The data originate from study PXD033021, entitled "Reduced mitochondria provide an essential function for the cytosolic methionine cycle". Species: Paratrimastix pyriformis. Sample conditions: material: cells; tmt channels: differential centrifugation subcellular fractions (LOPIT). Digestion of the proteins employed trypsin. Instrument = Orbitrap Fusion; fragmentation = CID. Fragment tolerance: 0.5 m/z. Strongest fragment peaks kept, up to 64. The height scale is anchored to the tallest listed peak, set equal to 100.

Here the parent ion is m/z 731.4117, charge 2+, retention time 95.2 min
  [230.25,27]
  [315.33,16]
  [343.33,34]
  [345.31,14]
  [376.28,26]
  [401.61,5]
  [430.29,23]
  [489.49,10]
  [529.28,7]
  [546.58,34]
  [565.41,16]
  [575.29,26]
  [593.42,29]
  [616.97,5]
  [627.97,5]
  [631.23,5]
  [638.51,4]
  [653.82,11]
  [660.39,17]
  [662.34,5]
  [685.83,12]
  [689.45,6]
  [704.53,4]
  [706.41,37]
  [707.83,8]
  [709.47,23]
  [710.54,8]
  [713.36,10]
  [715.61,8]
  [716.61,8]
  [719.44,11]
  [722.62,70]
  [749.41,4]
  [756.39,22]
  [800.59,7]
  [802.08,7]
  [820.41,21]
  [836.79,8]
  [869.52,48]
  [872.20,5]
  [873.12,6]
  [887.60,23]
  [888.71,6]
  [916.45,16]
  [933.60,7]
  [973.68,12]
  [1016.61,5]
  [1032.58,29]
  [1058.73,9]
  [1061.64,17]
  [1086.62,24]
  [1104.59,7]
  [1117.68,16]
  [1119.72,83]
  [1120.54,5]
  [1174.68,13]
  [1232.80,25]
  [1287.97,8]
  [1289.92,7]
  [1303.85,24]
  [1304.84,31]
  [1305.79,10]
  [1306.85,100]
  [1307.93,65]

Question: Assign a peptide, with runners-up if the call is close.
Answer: (+229.16)-LSYYC(+57.02)GLK(+229.16)
Probability: 99%

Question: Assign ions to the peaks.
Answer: a1 (315.33); b1 (343.33); y1 (376.28); b2 (430.29); y2 (489.49); y3 (546.58); a3 (565.41); b3-H2O (575.29); b3 (593.42); y4-NH3 (689.45); y4 (706.41); precursor-H2O++ (722.62); b4 (756.39); y5 (869.52); b5 (916.45); y6 (1032.58); b7 (1086.62); y7 (1119.72); y7 isotope (1120.54)

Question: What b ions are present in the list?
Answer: b1, b2, b3, b4, b5 and b7.